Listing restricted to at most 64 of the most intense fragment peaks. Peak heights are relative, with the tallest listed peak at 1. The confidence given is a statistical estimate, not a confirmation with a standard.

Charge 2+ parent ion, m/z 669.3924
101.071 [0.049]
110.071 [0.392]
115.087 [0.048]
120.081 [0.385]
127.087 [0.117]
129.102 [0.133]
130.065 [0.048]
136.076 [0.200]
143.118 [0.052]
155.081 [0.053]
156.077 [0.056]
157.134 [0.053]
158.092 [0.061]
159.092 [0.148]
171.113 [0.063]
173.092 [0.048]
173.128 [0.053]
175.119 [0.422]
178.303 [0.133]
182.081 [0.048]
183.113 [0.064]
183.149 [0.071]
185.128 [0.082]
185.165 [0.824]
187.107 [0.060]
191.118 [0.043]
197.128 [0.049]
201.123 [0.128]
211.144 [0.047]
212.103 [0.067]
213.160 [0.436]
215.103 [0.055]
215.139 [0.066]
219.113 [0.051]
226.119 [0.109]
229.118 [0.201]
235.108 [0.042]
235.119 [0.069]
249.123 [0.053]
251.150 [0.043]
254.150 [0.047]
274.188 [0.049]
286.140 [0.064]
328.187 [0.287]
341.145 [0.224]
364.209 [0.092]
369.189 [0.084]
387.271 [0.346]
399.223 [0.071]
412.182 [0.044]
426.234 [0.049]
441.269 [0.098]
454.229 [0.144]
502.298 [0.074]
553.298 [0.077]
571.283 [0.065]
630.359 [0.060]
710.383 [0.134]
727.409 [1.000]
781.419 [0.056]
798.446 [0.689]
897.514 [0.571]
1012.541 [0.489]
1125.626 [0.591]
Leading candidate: LVLDVAPQDLVR [firm, 99%]
Formula: C60H104N16O18 | Precursor error: -0.9 ppm | Matched intensity: 72% | Bond coverage: 10 of 11 | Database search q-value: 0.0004 | Source protein: Presequence protease, mitochondrial (O3P69_005966, A0AAW0U474) | Observed mass: 1336.770 Da | Stretches of unproven order: L1-V2
Ion assignments:
y(6)	727.409
a(2)	185.165
y(7)	798.446
y(10)	1125.626
y(8)	897.514
y(9)	1012.541
b(2)	213.160
y(1)	175.119
y(3)	387.271
internal VLD	328.187
internal PQD	341.145
internal LD	229.118
internal PQDL	454.229
y(6)-NH3	710.383
internal LD-CO	201.123
internal PQ	226.119
b(4)	441.269
y(6)^2	364.209
internal PQDLV	553.298
y(4)	502.298
internal LDVA	399.223
internal DVA	286.140
internal VA	171.113
y(1)-NH3	158.092
internal DV-CO	187.107
y(5)	630.359
y(7)-NH3	781.419
internal DV	215.103
internal VA-CO	143.118
immonium Q	101.071
y(2)	274.188
internal APQD	412.182

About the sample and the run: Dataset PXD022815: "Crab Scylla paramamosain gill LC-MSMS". The sample was obtained from Scylla paramamosain. Proteolysis was carried out with trypsin. Instrument = Orbitrap Fusion Lumos; fragmentation = HCD.